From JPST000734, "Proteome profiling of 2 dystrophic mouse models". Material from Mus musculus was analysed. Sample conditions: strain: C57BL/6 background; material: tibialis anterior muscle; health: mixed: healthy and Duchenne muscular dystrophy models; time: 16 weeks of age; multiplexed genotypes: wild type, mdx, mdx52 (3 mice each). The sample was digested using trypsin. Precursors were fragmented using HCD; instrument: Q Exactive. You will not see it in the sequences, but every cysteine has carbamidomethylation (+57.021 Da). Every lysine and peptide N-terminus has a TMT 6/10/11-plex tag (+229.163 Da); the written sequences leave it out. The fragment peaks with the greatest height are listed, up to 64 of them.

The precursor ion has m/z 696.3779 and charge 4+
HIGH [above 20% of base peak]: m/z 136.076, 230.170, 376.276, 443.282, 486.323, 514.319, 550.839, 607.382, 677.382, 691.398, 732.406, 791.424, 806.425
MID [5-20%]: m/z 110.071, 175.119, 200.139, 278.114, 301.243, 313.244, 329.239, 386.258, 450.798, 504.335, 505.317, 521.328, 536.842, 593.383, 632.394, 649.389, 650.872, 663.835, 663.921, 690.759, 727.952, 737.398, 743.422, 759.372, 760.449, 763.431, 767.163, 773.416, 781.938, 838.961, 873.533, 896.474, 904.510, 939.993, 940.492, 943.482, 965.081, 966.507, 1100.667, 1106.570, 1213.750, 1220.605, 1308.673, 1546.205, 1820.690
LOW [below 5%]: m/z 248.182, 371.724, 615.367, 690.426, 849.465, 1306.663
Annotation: 376.276 y1; 505.317 y2; 691.398 y3; 806.425 y4; 943.482 y5; 650.872 y6(2+); 732.406 y7(2+); 781.938 y8(2+); 838.961 y9(2+); 896.474 y10(2+); 939.993 y11(2+); 329.239 b1; 443.282 b2; 514.319 b3; 677.382 b4; 791.424 b5; 904.510 b6; 1106.570 b8; 1220.605 b9; 773.416 b5-H2O; 301.243 a1; 486.323 a3; 649.389 a4; 763.431 a5; 278.114 internal YN; 521.328 internal YK; 110.071 imm(H); 136.076 imm(Y); 230.170 cleaved tag; 940.492 y11(2+) isotope
Sequence: VNAYNLSDNVYKHDWEK
ID confidence: 99%
Molecular formula: C118[13C]12H195N28[15N]3O36
Monoisotopic mass: 2781.4695 Da
Precursor error: +4.7 ppm
Share of listed intensity explained: 70%
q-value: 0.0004
Taxon: Mus musculus
Neutral mass: 2781.482 Da